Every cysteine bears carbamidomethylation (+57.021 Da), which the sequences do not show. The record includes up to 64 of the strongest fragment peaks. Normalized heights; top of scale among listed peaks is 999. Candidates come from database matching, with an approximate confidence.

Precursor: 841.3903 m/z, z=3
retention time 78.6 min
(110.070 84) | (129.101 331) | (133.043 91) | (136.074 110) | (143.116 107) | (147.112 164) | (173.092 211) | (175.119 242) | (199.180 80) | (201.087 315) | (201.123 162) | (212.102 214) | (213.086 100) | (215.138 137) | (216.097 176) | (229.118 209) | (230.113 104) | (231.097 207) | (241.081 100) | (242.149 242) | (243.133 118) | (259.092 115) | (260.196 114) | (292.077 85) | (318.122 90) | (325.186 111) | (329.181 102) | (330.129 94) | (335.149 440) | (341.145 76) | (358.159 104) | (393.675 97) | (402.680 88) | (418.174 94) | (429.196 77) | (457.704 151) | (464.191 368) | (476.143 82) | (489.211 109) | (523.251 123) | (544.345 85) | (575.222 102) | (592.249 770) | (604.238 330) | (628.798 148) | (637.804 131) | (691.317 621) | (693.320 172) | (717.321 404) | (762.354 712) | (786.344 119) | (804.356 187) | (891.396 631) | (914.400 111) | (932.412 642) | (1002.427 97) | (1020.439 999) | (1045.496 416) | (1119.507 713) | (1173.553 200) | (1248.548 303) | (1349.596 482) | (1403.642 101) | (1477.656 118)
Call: (carb)-KMDADLSQLQTEVEEAVQECR (confidence 0.99)
Modifications: carbamylation on the N-terminus; Chemical formula: C101H168N30O41S2; Error: +2.6 ppm; Protein match: Myosin-7 (MYH7, P12883); Species: Homo sapiens; Observed mass: 2521.149 Da
Assigned peaks:
133.043,immonium C(cam)
173.092,int. EA-CO
175.119,y1+
201.087,int. EA
201.123,int. LS
212.102,int. QT-H2O
213.086,int. TE-H2O
216.097,int. SQ
229.118,int. DL
230.113,int. QT
231.097,int. TE
241.081,int. EE-H2O
242.149,int. QL
259.092,int. EE
318.122,y2-NH3+
329.181,int. LSQ
330.129,int. EEA
335.149,y2+
358.159,int. EVE
393.675,b7-H2O++
402.680,b7++
418.174,b3+
429.196,int. VEEA
457.704,b8-H2O++
464.191,y3+
489.211,b4+
523.251,b9++
575.222,y4-NH3+
592.249,y4+
604.238,b5+
628.798,b11-H2O++
637.804,b11++
691.317,y5+
693.320,b12-H2O++
717.321,b6+
762.354,y6+
786.344,b7-H2O+
804.356,b7+
891.396,y7+
914.400,b8-H2O+
932.412,b8+
1002.427,y8-H2O+
1020.439,y8+
1045.496,b9+
1119.507,y9+
1173.553,b10+
1248.548,y10+
1349.596,y11+
1403.642,b12+
1477.656,y12+

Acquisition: Organism(s): Homo sapiens. Recorded for this sample: clinical group: histologically normal; time: adult; material: heart; extract: SDS-PAGE gel protein fractionation; method: gel fractionation, LTQ Orbitrap Elite; fraction: 05. Cleavage enzyme: trypsin. Fragmentation | HCD.